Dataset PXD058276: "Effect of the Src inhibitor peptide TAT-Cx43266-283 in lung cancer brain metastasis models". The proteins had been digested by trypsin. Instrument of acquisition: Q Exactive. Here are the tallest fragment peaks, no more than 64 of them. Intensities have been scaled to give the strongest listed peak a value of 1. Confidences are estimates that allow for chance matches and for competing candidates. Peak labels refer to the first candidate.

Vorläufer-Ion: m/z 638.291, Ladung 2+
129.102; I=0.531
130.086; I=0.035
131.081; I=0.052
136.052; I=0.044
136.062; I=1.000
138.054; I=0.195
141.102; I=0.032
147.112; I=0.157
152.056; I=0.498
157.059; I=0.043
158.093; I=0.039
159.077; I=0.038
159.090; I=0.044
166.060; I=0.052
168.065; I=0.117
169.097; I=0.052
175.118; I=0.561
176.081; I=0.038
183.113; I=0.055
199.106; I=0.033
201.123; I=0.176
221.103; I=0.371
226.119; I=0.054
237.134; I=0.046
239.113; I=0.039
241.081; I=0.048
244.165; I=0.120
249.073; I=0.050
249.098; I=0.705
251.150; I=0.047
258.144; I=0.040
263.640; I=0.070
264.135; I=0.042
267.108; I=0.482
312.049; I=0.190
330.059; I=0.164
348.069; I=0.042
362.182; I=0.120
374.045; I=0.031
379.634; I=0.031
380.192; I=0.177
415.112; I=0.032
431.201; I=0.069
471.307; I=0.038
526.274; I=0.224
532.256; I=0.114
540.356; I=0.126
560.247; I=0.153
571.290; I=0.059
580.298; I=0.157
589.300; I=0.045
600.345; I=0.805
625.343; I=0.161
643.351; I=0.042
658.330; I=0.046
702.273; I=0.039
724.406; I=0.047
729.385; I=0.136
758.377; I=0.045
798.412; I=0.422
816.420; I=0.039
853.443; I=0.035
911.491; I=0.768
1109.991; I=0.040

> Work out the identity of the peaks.
158.093: y1-NH3
175.118: y1
183.113: int SL-H2O
201.123: int SL
226.119: int PQ
239.113: a2
249.098: b2-H2O
251.150: int HL
267.108: b2
362.182: b3-H2O
380.192: b3
589.300: prec-H3PO4^2
600.345: y5
729.385: y6
798.412: y7-H3PO4
911.491: y8-H3PO4

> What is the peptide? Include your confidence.
* EHLS[Phospho]EPQSLR	0.99

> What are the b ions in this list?
b2 and b3.

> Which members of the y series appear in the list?
y1, y5 and y6.